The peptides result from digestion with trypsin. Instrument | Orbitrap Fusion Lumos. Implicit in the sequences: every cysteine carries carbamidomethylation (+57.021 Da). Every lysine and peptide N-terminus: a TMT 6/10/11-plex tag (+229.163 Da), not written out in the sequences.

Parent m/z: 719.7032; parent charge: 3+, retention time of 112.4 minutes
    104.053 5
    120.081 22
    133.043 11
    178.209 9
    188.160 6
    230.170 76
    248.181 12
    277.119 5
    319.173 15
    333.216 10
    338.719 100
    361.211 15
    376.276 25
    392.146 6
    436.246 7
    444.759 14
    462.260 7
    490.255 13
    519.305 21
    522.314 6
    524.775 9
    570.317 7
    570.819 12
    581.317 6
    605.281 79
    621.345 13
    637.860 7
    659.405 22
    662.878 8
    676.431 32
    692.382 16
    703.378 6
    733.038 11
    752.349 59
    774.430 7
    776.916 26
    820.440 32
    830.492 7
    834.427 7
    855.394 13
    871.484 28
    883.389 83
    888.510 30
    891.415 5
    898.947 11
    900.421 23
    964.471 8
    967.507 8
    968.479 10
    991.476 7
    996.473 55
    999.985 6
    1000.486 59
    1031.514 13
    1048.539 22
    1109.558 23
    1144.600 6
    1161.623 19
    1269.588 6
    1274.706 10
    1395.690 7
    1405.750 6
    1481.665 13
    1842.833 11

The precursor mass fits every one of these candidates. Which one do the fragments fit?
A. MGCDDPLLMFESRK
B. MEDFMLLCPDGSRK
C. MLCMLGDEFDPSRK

Best fit: B

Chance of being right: 99%
Annotated peaks:
  104.053 imm. M
  120.081 imm. F
  133.043 imm. C(cam)
  230.170 intact tag
  333.216 a1
  338.719 y4++
  361.211 b1
  376.276 y1
  392.146 int. EDF
  436.246 y6-NH3++
  444.759 y6++
  462.260 a2
  490.255 b2
  524.775 y7++
  581.317 y8++
  605.281 b3
  637.860 y9++
  659.405 y4-NH3
  676.431 y4
  703.378 y10++
  752.349 b4
  774.430 y5-NH3
  776.916 y11++
  834.427 y12++
  855.394 a5
  871.484 y6-NH3
  883.389 b5
  888.510 y6
  891.415 b13++
  898.947 y13++
  968.479 a6
  996.473 b6
  1031.514 y7-NH3
  1048.539 y7
  1109.558 b7
  1144.600 y8-NH3
  1161.623 y8
  1269.588 b8
  1274.706 y9
  1405.750 y10
  1481.665 b10